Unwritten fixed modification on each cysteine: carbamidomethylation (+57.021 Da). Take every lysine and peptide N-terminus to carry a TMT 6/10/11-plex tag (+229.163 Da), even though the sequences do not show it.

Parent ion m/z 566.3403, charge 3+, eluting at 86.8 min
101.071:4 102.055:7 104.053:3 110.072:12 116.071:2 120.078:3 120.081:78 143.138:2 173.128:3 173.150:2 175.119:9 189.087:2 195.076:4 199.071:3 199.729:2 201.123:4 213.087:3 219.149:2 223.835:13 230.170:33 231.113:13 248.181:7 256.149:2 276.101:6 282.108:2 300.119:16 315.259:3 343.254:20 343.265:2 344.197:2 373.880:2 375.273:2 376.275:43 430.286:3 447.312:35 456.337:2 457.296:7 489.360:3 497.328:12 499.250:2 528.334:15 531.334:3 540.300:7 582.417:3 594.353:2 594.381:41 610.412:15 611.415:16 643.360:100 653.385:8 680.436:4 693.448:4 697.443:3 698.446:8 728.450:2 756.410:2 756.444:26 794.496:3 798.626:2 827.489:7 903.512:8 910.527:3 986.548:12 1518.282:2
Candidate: GGLADIFTVFAK
ID confidence: secure
Calculated monoisotopic mass: 1695.9965 Da; Intensity explained: 62%; Cleavages seen: 9 of 11; Source protein: Very long-chain specific acyl-CoA dehydrogenase, mitochondrial (Acadvl, P50544); Location: 254-265; Measured neutral mass: 1695.999 Da; Stretches of unproven order: G1-L3
Explained peaks: 120.081: F immonium | 173.128: internal-TV-CO | 201.123: internal-TV | 230.170: cleaved tag | 376.275: y1 | 430.286: y2-NH3 | 447.312: y2 | 457.296: b3 | 528.334: b4 | 594.381: y3 | 643.360: b5 | 693.448: y4 | 728.450: a6 | 756.444: b6 | 794.496: y5 | 903.512: b7 | 986.548: b8-H2O

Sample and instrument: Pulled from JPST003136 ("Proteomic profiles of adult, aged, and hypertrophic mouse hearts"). The sample comes from Mus musculus. Sample details: strain: C57BL/6J; material: heart left ventricle. The proteins underwent trypsin digestion. MS instrument: Q Exactive | fragmentation: HCD.